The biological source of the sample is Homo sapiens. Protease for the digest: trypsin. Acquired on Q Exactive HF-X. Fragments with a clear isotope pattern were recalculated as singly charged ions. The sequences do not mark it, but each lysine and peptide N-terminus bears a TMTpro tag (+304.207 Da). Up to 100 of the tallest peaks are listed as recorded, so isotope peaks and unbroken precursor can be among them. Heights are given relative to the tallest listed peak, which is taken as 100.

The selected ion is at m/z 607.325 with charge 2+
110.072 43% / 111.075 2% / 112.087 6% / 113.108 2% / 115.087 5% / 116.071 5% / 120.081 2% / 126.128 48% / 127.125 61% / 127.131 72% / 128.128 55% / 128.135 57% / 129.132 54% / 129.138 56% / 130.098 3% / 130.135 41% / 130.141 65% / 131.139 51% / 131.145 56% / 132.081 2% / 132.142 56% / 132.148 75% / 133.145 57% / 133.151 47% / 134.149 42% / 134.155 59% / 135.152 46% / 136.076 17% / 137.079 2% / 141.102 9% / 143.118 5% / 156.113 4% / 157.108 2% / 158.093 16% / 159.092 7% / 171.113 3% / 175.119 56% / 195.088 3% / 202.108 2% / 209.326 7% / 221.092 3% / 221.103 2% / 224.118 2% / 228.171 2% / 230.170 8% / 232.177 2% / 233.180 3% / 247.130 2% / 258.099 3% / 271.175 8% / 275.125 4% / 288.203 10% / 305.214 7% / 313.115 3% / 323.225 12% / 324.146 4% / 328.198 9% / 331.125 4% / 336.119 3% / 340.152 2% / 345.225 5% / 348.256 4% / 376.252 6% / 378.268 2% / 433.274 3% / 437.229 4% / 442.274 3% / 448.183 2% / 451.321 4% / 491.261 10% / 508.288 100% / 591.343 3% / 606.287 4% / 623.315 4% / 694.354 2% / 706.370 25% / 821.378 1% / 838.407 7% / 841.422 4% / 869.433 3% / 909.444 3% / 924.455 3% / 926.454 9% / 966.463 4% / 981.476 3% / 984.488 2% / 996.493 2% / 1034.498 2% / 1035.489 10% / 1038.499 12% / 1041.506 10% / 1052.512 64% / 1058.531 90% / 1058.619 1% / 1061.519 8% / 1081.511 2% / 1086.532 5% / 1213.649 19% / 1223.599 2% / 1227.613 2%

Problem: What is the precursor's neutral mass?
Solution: The calculation (m/z − 1.00728) × 2 returns 1212.635 Da.

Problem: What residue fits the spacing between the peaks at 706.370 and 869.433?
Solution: The spacing of 163.063 matches tyrosine (Y), whose residue mass is 163.063.

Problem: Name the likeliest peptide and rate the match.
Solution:
1. AGGTDYGLR, probability 90%

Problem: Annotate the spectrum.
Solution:
508.288 → y4
132.148 → reporter
127.131 → reporter
130.141 → reporter
127.125 → reporter
134.155 → reporter
133.145 → reporter
128.135 → reporter
129.138 → reporter
131.145 → reporter
132.142 → reporter
175.119 → y1
128.128 → reporter
129.132 → reporter
131.139 → reporter
126.128 → reporter
133.151 → reporter
135.152 → reporter
134.149 → reporter
130.135 → reporter
706.370 → b5
1213.649 → parent
136.076 → Y immonium
158.093 → y1-17
288.203 → y2
491.261 → y4-17
926.454 → b7
328.198 → y3-17
271.175 → y2-17
305.214 → intact tag
838.407 → y8
112.087 → R-17 immonium
376.252 → b1
345.225 → y3
623.315 → y5
331.125 → int(GGTD)
348.256 → a1
869.433 → b6
591.343 → b4
433.274 → b2
336.119 → int(DYG)
157.108 → y1-18
137.079 → Y immonium 13C
821.378 → y8-17